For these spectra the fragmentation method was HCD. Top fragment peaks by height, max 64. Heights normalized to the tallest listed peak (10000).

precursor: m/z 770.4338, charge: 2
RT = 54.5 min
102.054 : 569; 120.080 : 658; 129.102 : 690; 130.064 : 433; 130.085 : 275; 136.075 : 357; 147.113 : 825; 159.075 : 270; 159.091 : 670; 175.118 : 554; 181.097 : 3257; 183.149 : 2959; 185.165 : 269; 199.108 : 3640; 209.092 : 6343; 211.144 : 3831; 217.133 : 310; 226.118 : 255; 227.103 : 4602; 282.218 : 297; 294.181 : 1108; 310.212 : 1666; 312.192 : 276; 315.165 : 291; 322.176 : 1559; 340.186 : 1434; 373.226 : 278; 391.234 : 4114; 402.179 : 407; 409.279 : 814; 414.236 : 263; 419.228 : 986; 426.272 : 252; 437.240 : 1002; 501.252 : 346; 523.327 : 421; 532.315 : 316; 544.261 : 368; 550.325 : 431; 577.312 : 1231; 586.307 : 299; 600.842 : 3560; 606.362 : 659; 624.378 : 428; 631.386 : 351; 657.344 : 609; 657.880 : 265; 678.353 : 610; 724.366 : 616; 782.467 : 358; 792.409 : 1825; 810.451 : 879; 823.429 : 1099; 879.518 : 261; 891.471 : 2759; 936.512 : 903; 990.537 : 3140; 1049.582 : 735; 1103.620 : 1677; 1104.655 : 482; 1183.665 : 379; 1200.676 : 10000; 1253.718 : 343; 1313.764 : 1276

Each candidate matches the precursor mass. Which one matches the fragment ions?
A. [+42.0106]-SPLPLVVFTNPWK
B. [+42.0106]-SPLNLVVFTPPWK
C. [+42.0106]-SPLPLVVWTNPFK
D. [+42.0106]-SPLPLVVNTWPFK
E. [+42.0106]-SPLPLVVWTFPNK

Answer D: [+42.0106]-SPLPLVVNTWPFK. The number of matched b and y ions is 12 for A, 6 for B, 14 for C, 16 for D and 12 for E.

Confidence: confident, 99%
Ions assigned: [(102.054, "a1"), (120.080, "imm(F)"), (129.102, "y1-H2O"), (130.085, "y1-NH3"), (147.113, "y1"), (159.091, "imm(W)"), (183.149, "PL-CO internal"), (199.108, "a2"), (209.092, "b2-H2O"), (211.144, "PL internal"), (227.103, "b2"), (294.181, "y2"), (310.212, "PLV internal"), (312.192, "a3"), (315.165, "VNT internal"), (322.176, "b3-H2O"), (340.186, "b3"), (373.226, "y3-H2O"), (391.234, "y3"), (402.179, "NTW internal"), (409.279, "PLVV internal"), (414.236, "VVNT internal"), (419.228, "b4-H2O"), (426.272, "LVVN internal"), (437.240, "b4"), (523.327, "PLVVN internal"), (532.315, "b5-H2O"), (550.325, "b5"), (577.312, "y4"), (600.842, "y10²⁺"), (631.386, "b6-H2O"), (678.353, "y5"), (792.409, "y6"), (891.471, "y7"), (990.537, "y8"), (1103.620, "y9"), (1183.665, "y10-NH3"), (1200.676, "y10"), (1313.764, "y11")]